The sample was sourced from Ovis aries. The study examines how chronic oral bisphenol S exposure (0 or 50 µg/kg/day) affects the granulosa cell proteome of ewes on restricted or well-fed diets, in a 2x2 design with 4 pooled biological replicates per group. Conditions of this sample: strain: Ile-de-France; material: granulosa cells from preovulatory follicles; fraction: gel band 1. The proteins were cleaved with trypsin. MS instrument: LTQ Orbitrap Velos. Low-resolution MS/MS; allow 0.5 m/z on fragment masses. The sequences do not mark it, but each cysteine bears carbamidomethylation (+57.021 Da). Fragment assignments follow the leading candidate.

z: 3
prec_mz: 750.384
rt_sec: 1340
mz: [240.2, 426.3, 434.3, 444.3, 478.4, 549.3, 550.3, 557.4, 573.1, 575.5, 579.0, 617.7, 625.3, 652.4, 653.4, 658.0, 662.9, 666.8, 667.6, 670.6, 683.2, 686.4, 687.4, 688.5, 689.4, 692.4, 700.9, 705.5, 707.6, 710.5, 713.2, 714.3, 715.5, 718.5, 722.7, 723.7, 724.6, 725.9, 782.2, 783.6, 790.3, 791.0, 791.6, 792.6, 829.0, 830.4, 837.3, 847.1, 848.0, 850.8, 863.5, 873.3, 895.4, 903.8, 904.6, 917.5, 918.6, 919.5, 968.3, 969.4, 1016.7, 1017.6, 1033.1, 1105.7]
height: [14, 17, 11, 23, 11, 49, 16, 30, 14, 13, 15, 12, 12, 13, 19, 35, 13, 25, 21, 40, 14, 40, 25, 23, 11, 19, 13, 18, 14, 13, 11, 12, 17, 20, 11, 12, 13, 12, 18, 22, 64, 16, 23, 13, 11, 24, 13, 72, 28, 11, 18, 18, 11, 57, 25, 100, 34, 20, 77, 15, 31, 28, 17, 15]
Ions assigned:
426.3	b4-18
444.3	b4
478.4	y4
549.3	y5
550.3	y5+i
557.4	b5
573.1	y11^2
617.7	b11^2
652.4	b6-18
658.0	b12-18^2
670.6	b6
686.4	y6
705.5	y13^2
710.5	b13^2
783.6	b7
790.3	y15^2
830.4	y8
847.1	y16^2
903.8	y17^2
917.5	y9
918.6	y9+i
968.3	y18^2
1016.7	y10
1105.7	b10
Possible sequences:
#1 GEKELLIGNEKVSSGHATTTR plus a sodium ion in place of a proton (+21.982 Da), site not determined (prob. 90%)
Measured neutral mass: 2248.130 Da